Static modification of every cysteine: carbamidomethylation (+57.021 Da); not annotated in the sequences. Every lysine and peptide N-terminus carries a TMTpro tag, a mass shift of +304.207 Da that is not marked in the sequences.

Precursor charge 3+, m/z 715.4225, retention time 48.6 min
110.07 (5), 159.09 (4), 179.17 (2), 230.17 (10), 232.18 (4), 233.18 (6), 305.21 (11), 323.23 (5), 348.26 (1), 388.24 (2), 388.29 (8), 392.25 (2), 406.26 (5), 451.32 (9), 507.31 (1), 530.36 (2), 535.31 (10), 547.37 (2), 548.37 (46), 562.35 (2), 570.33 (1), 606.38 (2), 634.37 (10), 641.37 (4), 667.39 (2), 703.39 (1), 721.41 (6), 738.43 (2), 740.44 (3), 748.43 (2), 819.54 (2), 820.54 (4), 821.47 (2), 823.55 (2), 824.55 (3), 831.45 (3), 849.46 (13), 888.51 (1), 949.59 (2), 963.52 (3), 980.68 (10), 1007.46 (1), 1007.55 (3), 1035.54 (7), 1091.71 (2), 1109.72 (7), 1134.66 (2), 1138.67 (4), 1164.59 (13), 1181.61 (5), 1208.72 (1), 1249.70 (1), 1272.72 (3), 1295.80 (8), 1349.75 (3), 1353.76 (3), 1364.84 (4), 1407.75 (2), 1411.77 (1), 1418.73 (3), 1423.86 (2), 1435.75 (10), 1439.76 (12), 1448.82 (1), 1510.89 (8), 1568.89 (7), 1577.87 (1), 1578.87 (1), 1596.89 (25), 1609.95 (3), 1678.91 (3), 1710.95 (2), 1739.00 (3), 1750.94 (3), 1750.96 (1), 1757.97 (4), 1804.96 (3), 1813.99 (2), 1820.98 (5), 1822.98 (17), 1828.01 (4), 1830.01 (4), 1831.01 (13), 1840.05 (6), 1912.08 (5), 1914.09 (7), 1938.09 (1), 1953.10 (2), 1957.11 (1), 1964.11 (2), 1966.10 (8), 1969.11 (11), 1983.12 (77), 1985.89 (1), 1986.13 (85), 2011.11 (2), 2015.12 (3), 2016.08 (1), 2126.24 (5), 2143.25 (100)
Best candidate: TEVSQWEKPK
ID confidence: almost certain, 99%
Modified residues: only the fixed ones
Chemical formula: C79[13C]21H161N17[15N]6O27
Calculated mass: 2143.2459 Da
Matched intensity: 31%
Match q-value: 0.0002
Source protein: WW domain-containing adaptor with coiled-coil (Wac, A0ABZ3NNR9)
Precursor neutral mass: 2143.246 Da
Order not fixed by the main ion series: none
Fragment matches: {"548.37": "y2", "1596.89": "b8", "849.46": "b5", "1164.59": "b7", "305.21": "tag ion", "980.68": "y3", "634.37": "b3", "535.31": "b2", "451.32": "y1", "1295.80": "y5", "1510.89": "y7", "1035.54": "b6", "1568.89": "a8", "1109.72": "y4", "721.41": "b4", "406.26": "b1", "159.09": "immonium W", "1609.95": "y8", "1739.00": "y9", "831.45": "b5-H2O", "1007.55": "a6", "821.47": "a5", "530.36": "y2-H2O", "748.43": "int WEK", "606.38": "a3", "1423.86": "y6", "1091.71": "y4-H2O", "1578.87": "b8-H2O", "507.31": "a2", "703.39": "b4-H2O"}

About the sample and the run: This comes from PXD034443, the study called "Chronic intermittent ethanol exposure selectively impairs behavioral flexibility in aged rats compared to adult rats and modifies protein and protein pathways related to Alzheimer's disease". Taxon: Rattus norvegicus. Experimental condition: material: hippocampus; time: aged (70 weeks old at start); tmt mix: ethanol gavage and water gavage rats; fraction: 7. Protein cleavage by trypsin. MS used: Q Exactive HF.